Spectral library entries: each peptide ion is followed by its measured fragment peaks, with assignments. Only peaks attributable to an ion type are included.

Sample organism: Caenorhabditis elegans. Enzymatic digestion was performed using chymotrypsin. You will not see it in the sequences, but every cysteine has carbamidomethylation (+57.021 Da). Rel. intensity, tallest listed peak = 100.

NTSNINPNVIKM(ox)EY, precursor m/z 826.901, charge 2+
184.072	13	internal-SN-H2O
188.103	48	a2
198.088	13	b2-H2O
200.140	17	internal-NI-CO
202.082	31	internal-SN
212.103	61	internal-NP
216.098	100	b2
228.134	21	internal-NI
242.186	13	internal-IK
276.138	12	internal-KM(ox)
277.086	22	internal-M(ox)E
285.120	20	b3-H2O
293.113	19	y2-H2O
303.130	17	b3
311.172	99	internal-PNV
315.167	18	internal-SNI
394.162	19	y3-CH4SO
399.163	45	b4-H2O
405.178	11	internal-KM(ox)E
417.174	31	b4
424.256	34	internal-PNVI
425.215	40	internal-NPNV
458.159	31	y3
512.245	13	b5-H2O
522.257	52	y4-CH4SO
530.258	28	b5
586.255	67	y4
635.339	12	y5-CH4SO
699.340	24	y5
945.505	30	y8-CH4SO
1009.504	34	y8
Posterior probability: 99%